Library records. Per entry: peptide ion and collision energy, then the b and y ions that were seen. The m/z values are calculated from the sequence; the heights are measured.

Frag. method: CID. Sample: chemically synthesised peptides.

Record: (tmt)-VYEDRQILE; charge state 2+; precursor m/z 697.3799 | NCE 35
1246.699 2.0 b8
1133.615 6.0 b7
1065.521 50.0 y8
1020.531 2.0 b6
902.458 10.0 y7
892.473 8.0 b5
773.415 51.0 y6
736.371 77.0 b4
658.388 83.0 y5
623.853 100.0 b8²⁺
621.345 49.0 b3
567.311 55.0 b7²⁺
510.769 32.0 b6²⁺
502.287 17.0 y4
492.302 14.0 b2
446.740 22.0 b5²⁺
329.239 22.0 b1
261.145 5.0 y2

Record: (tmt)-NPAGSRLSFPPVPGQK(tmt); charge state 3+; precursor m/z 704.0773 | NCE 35
1454.868 2.3 y11
1452.816 5.7 b12
1298.767 2.3 y10
1159.642 8.0 b9
1098.651 2.3 y8
1012.574 2.3 b8
951.582 23.9 y7
884.009 100.0 y15²⁺
867.978 8.0 b15²⁺
854.530 17.0 y6
835.483 18.2 y14²⁺
812.458 8.0 b6
803.949 8.0 b14²⁺
799.964 6.8 y13²⁺
775.438 9.1 b13²⁺
771.454 5.7 y12²⁺
757.477 5.7 y5
727.938 10.2 y11²⁺
726.912 37.5 b12²⁺
677.377 34.1 b11²⁺
658.409 95.5 y4
656.357 5.7 b5
649.887 6.8 y10²⁺
628.851 17.0 b10²⁺
593.345 3.4 y9²⁺
580.325 18.2 b9²⁺
569.324 3.4 b4
561.356 10.2 y3
512.303 3.4 b3
506.790 9.1 b8²⁺
504.334 9.1 y2
476.295 23.9 y7²⁺
463.274 4.5 b7²⁺
441.266 2.3 b2
406.732 5.7 b6²⁺
376.276 21.6 y1
344.213 20.5 b1
329.708 8.0 y4²⁺

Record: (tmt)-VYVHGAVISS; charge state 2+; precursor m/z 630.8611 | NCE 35
955.556 3.0 b7
856.488 3.0 b6
785.451 1.0 b5
728.429 6.0 b4
670.352 2.0 y7
591.370 4.0 b3
578.340 26.0 b9²⁺
534.824 49.0 b8²⁺
478.282 100.0 b7²⁺
428.748 26.0 b6²⁺
393.229 9.0 b5²⁺

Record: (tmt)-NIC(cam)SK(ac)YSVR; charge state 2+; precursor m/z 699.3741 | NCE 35
1223.629 22.0 b8
1124.561 34.0 b7
1054.535 69.0 y8
1037.529 49.0 b6
941.451 100.0 y7
874.465 86.0 b5
781.420 35.0 y6
704.360 14.0 b4
694.388 5.0 y5
617.328 42.0 b3
612.318 2.0 b8²⁺
562.784 7.0 b7²⁺
524.283 16.0 y4
519.268 5.0 b6²⁺
471.229 1.0 y7²⁺
457.297 38.0 b2
437.736 2.0 b5²⁺
361.219 7.0 y3
344.213 84.0 b1
274.187 5.0 y2

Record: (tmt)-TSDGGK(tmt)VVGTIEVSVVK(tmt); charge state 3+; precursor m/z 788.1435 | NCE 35
1360.784 1.0 b10
1358.846 3.0 y11
1259.736 7.0 b9
1202.714 3.0 b8
1160.709 19.0 y9
1103.687 92.0 y8
1016.606 16.0 y16²⁺
1004.578 3.0 b6
1002.640 15.0 y7
994.077 13.0 b16²⁺
973.090 10.0 y15²⁺
944.543 22.0 b15²⁺
915.577 100.0 y14²⁺
895.009 39.0 b14²⁺
889.556 36.0 y6
887.066 23.0 y13²⁺
858.555 3.0 y12²⁺
851.493 42.0 b13²⁺
801.959 46.0 b12²⁺
760.513 51.0 y5
737.438 53.0 b11²⁺
680.895 36.0 b10²⁺
679.926 2.0 y11²⁺
661.445 53.0 y4
647.320 2.0 b5
630.372 20.0 b9²⁺
601.861 49.0 b8²⁺
590.298 4.0 b4
574.413 16.0 y3
552.327 34.0 b7²⁺
533.277 60.0 b3
502.792 15.0 b6²⁺
501.823 1.0 y7²⁺
475.344 41.0 y2
445.281 2.0 y6²⁺
418.250 2.0 b2
376.276 36.0 y1
331.218 4.0 b1

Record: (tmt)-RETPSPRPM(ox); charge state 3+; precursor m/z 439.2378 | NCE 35
700.345 50.0 y6
527.304 50.0 b7²⁺
516.260 100.0 y4
401.200 50.0 y7²⁺
308.684 50.0 b3²⁺
263.106 50.0 y2
258.634 100.0 y4²⁺

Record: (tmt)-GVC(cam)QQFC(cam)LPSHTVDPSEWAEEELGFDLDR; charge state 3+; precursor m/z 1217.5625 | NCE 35
1907.829 9.0 y16
1858.878 7.0 b14
1792.802 52.0 y15
1743.851 1.0 b13
1738.784 7.0 b28²⁺
1695.750 2.0 y14
1624.729 7.0 b26²⁺
1608.718 3.0 y13
1567.215 2.0 b25²⁺
1543.735 2.0 b11
1493.681 4.0 b24²⁺
1479.675 11.0 y12
1465.170 3.0 b23²⁺
1408.628 10.0 b22²⁺
1406.676 10.0 b10
1351.606 2.0 y23²⁺
1344.107 6.0 b21²⁺
1319.644 2.0 b9
1293.596 9.0 y11
1279.586 6.0 b20²⁺
1271.590 2.0 y22²⁺
1222.591 27.0 b8
1179.546 4.0 b18²⁺
1166.522 2.0 y20²⁺
1123.006 4.0 y19²⁺
1109.507 25.0 b7
1093.516 10.0 y9
1086.506 9.0 b17²⁺
1054.476 2.0 y18²⁺
1021.985 2.0 b16²⁺
1003.953 2.0 y17²⁺
978.469 2.0 b15²⁺
964.473 6.0 y8
954.418 1.0 y16²⁺
949.476 11.0 b6
929.943 100.0 b14²⁺
896.905 1.0 y15²⁺
872.429 6.0 b13²⁺
835.431 8.0 y7
822.895 12.0 b12²⁺
804.862 2.0 y13²⁺
802.408 11.0 b5
772.371 8.0 b11²⁺
722.347 7.0 y6
674.349 4.0 b4
665.325 2.0 y5
547.262 1.0 y9²⁺
546.291 3.0 b3
518.257 2.0 y4
403.230 4.0 y3
386.260 1.0 b2

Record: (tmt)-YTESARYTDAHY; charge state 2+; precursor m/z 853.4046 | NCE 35
1387.669 8.0 b10
1316.632 21.0 b9
1313.576 9.0 y11
1212.528 2.0 y10
1201.605 2.0 b8
1100.557 1.0 b7
1083.485 10.0 y9
996.453 2.0 y8
937.494 4.0 b6
925.416 2.0 y7
781.393 4.0 b5
769.315 3.0 y6
762.868 67.0 b11²⁺
710.356 4.0 b4
694.338 12.0 b10²⁺
658.820 100.0 b9²⁺
623.324 10.0 b3
606.768 2.0 y10²⁺
606.252 2.0 y5
601.306 3.0 b8²⁺
505.204 2.0 y4
498.730 2.0 y8²⁺
494.281 2.0 b2
469.251 2.0 b6²⁺
393.234 6.0 b1
390.177 6.0 y3
319.140 4.0 y2

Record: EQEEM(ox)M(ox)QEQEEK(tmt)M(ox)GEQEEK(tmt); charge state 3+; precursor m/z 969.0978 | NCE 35
1324.467 2.0 b10
1195.424 6.0 b9
1122.032 6.0 y14²⁺
1095.519 5.0 y7
1072.437 1.0 b15²⁺
1048.515 4.0 y13²⁺
1007.916 1.0 b14²⁺
984.485 8.0 y12²⁺
948.484 100.0 y6
938.323 73.0 b7
919.964 18.0 y11²⁺
905.887 9.0 b12²⁺
891.462 3.0 y5
855.935 16.0 y10²⁺
791.413 7.0 y9²⁺
762.419 11.0 y4
663.229 1.0 b5
634.361 7.0 y3
505.318 5.0 y2
376.276 4.0 y1

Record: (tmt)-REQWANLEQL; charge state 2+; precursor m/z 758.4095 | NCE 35
1256.658 12.0 b8
1127.616 6.0 b7
1014.532 6.0 b6
1001.505 1.0 y8
900.489 6.0 b5
873.446 1.0 y7
829.452 4.0 b4
692.862 47.0 b9²⁺
687.367 1.0 y6
643.372 7.0 b3
628.833 100.0 b8²⁺
616.330 5.0 y5
564.312 14.0 b7²⁺
515.314 4.0 b2
507.770 16.0 b6²⁺
502.287 1.0 y4
450.748 2.0 b5²⁺
386.271 2.0 b1
260.160 1.0 y2

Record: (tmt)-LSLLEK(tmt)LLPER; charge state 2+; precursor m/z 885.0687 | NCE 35
1595.018 38.0 b10
1465.976 1.0 b9
1426.883 62.0 y10
1368.923 95.0 b8
1339.851 23.0 y9
1255.839 57.0 b7
1226.767 39.0 y8
1142.755 36.0 b6
1113.683 39.0 y7
984.640 85.0 y6
798.013 47.0 b10²⁺
785.497 64.0 b5
733.492 3.0 b9²⁺
713.945 20.0 y10²⁺
684.965 82.0 b8²⁺
670.429 20.0 y9²⁺
656.454 33.0 b4
628.423 100.0 b7²⁺
627.382 27.0 y5
613.887 5.0 y8²⁺
571.881 46.0 b6²⁺
557.345 7.0 y7²⁺
543.370 31.0 b3
514.298 26.0 y4
492.824 15.0 y6²⁺
430.286 32.0 b2
401.214 49.0 y3
343.254 27.0 b1
314.195 2.0 y5²⁺
304.162 1.0 y2

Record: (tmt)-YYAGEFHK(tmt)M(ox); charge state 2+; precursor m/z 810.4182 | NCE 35
1227.603 19.0 y8
1097.525 20.0 b7
1064.540 14.0 y7
993.503 15.0 y6
960.466 19.0 b6
936.481 3.0 y5
813.398 9.0 b5
727.895 100.0 b8²⁺
684.355 10.0 b4
660.370 11.0 y3
627.334 27.0 b3
614.305 5.0 y8²⁺
556.297 24.0 b2
532.773 1.0 y7²⁺
523.311 11.0 y2
393.234 23.0 b1